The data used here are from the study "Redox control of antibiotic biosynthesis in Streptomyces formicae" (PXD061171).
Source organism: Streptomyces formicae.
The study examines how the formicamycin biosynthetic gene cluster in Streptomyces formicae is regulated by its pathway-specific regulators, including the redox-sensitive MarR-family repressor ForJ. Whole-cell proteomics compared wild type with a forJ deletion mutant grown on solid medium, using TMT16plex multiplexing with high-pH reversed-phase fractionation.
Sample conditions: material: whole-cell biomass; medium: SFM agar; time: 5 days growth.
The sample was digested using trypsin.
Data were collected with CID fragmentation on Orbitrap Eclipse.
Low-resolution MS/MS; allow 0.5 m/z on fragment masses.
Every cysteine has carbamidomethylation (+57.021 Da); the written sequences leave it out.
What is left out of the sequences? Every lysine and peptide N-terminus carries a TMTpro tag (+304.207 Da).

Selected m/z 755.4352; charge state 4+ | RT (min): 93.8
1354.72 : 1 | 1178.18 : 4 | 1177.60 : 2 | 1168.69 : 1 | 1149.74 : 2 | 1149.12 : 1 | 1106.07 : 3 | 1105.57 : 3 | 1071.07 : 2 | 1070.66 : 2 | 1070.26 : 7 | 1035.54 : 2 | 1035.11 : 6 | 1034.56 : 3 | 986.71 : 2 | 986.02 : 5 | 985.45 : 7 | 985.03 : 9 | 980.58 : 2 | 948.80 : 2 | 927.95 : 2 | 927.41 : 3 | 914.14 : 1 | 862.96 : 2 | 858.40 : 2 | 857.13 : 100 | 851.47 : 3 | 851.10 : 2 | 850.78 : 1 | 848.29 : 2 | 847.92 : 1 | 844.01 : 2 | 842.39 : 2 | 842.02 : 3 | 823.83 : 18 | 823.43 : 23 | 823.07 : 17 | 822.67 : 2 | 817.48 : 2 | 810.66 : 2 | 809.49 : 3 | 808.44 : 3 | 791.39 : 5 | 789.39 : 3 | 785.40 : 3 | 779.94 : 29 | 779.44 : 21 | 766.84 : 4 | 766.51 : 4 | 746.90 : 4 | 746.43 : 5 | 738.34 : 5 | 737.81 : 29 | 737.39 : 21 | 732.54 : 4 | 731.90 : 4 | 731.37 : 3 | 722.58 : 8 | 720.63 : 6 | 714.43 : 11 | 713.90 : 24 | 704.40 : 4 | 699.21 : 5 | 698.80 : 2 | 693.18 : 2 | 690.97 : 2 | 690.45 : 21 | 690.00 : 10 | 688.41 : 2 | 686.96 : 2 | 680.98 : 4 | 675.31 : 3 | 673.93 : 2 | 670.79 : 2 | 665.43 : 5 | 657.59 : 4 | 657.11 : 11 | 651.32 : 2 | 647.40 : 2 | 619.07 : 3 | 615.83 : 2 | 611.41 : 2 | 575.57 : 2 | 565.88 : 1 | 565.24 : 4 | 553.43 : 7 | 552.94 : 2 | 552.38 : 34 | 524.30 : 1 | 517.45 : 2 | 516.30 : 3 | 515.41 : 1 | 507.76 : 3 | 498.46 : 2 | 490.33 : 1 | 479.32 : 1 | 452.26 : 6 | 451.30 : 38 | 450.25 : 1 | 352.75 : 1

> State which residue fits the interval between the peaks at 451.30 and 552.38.
The residue matching the gap of 101.08 is threonine (T), residue mass 101.05.

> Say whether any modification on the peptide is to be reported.
Nope.

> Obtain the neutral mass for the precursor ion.
Applying (m/z − 1.00728) × 4 yields 3017.712 Da.

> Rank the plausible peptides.
LKELEQIDFEDVAASGLTK
Probability correct: 99%

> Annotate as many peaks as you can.
451.30: y1 | 552.38: y2 | 665.43: y3 | 722.58: y4 | 809.49: y5 | 985.03: b11(2+) | 1034.56: b12(2+) | 1070.26: b13(2+) | 1105.57: b14(2+) | 647.40: y3-18 | 452.26: y1 iso1 | 810.66: y5 iso1

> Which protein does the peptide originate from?
Small ribosomal subunit protein uS2 (rpsB, A0A291QG86), residues 114 to 132.

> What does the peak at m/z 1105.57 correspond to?
The ion at m/z 1105.57 is b14(2+), corresponding to the first 14 residues (LKELEQIDFEDVAA), charge 2+.

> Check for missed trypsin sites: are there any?
Uncut after K2; total 1.

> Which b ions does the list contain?
b11, b12, b13 and b14.